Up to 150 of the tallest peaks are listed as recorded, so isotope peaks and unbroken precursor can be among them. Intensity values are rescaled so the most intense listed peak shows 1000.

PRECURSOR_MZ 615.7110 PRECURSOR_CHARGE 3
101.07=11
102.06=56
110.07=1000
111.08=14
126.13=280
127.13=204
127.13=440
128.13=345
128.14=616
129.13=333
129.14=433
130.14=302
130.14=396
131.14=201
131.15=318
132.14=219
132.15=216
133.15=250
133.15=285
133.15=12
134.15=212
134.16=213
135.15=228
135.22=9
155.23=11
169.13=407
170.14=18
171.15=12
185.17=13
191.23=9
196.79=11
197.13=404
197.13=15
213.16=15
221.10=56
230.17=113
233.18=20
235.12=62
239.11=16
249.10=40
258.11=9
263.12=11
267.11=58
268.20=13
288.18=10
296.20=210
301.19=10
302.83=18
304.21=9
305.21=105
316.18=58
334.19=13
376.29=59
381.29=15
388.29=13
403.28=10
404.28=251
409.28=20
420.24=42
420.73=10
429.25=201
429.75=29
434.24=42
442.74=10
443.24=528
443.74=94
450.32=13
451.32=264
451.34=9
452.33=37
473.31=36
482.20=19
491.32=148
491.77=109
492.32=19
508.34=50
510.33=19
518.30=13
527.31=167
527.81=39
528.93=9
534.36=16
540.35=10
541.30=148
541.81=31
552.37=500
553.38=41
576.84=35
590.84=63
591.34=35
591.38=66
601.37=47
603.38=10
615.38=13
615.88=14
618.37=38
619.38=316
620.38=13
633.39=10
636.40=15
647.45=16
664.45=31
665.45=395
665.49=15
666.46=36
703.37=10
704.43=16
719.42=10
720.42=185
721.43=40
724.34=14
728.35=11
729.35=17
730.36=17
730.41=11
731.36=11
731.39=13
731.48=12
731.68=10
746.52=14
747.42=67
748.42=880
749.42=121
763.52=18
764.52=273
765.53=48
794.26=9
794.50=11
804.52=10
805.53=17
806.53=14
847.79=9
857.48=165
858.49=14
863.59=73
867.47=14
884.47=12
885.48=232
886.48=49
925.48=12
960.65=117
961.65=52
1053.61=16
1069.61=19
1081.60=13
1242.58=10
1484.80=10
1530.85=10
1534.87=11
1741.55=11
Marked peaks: 110.07 imm(H), 748.42 b4, 128.14 tag reporter, 443.24 b5 2+, 552.37 y2, 127.13 tag reporter, 129.14 tag reporter, 169.13 int(PV-CO), 197.13 int(PV), 130.14 tag reporter, 665.45 y3, 128.13 tag reporter, 129.13 tag reporter, 131.15 tag reporter, 619.38 b3, 130.14 tag reporter, 133.15 tag reporter, 126.13 tag reporter, 764.52 y4, 451.32 y1, 404.28 b1, 133.15 tag reporter, 885.48 b5, 135.15 tag reporter, 132.14 tag reporter, 132.15 tag reporter, 134.16 tag reporter, 134.15 tag reporter, 296.20 int(PVV), 127.13 tag reporter, 131.14 tag reporter, 720.42 a4, 857.48 a5, 491.32 b2, 541.30 b7 2+, 749.42 b4 isotope, 960.65 y6, 491.77 b6 2+, 305.21 intact tag, 443.74 b5 2+ isotope, 863.59 y5, 591.38 a3, 590.84 b8 2+, 235.12 int(HP), 376.29 a1, 267.11 int(EH), 102.06 imm(E), 961.65 y6 isotope, 886.48 b5 isotope, 765.53 y4 isotope, 601.37 b3-H2O, 434.24 b5-H2O 2+, 553.38 y2 isotope, 721.43 a4 isotope, 249.10 int(EH-H2O), 452.33 y1 isotope, 666.46 y3 isotope, 473.31 b2-H2O, 591.34 b8 2+ isotope, 541.81 b7 2+ isotope, 409.28 int(PVVL), 482.20 int(SQEH), 510.33 int(PVVLT), 492.32 b2 isotope, 170.14 int(PV-CO) isotope, 534.36 y2-H2O, 647.45 y3-H2O, 1053.61 a7, 239.11 int(EH-CO), 213.16 int(VL), 867.47 b5-H2O, 746.52 y4-H2O, 858.49 a5 isotope, 111.08 imm(H) isotope, 334.19 int(HPV), 620.38 b3 isotope, 731.39 b4-NH3, 1081.60 b7, 185.17 int(VL-CO), 133.15 tag reporter, 101.07 imm(Q), 730.41 b4-H2O, 540.35 y7-H2O 2+, 258.11 int(QE)
Possible peptides:
#1 [+304.2071]-VSQEHPVVLTK[+304.2071]	99%
Molecular formula: C71[13C]14H143N17[15N]4O23 | Calculated monoisotopic mass: 1844.1017 Da | Explained intensity: 90% | Protein: Carbamoyl-phosphate synthase [ammonia], mitochondrial (Cps1, Q8C196) | Location: 1158-1168

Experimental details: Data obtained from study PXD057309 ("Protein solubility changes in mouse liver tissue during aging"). Biological source: Mus musculus. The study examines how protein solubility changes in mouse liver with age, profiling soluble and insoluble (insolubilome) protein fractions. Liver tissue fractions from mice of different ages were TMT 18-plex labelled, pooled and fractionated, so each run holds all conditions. Digestion: trypsin. The spectra come from Orbitrap Exploris 480, and fragmentation was by HCD.